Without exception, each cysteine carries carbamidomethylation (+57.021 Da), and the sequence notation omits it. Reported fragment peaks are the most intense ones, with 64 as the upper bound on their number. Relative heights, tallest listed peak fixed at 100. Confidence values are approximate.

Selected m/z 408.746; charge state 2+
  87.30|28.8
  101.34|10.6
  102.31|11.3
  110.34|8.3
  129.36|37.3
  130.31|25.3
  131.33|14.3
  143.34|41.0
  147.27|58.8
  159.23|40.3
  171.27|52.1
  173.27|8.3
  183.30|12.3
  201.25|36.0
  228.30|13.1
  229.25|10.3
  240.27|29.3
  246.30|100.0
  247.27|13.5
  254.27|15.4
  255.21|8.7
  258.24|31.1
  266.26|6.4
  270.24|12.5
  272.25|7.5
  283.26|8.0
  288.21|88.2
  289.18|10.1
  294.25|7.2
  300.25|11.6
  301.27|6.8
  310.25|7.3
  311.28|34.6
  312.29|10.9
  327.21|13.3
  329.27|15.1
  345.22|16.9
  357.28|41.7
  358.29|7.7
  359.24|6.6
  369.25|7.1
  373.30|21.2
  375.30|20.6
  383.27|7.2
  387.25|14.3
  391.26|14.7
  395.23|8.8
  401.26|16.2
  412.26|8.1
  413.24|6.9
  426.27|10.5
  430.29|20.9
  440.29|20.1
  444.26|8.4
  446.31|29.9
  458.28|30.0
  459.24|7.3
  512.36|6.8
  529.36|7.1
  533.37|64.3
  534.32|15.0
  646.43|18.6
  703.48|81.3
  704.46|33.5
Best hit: IGLSAEVK (very high, 99%)
PTMs: none | Chemical formula: C36H65N9O12 | From protein: Acetyl-CoA carboxylase, putative (Tb08.10K10.720, Q57YR7) | Precursor neutral mass: 815.477 Da | Order taken from the database: none
Peak assignments: 246.30 y2+, 703.48 y7+, 533.37 y5+, 147.27 y1+, 171.27 b2+, 143.34 a2+, 704.46 y7+ 13C, 446.31 y4+, 375.30 y3+, 646.43 y6+, 534.32 y5+ 13C, 228.30 y2-H2O+, 266.26 b3-H2O+

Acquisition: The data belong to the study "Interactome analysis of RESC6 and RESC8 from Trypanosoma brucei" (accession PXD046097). The sample originates from Trypanosoma brucei. Sample details: strain: procyclic form 29-13; material: mitochondrial extract; extract: streptavidin pulldown of biotinylated proteins; genotype: RESC6-TurboID, RESC14 RNAi. The proteins were cleaved with trypsin. Instrument: Orbitrap Fusion Lumos (fragmentation by HCD). MS2 resolution: low (0.5 m/z tolerance).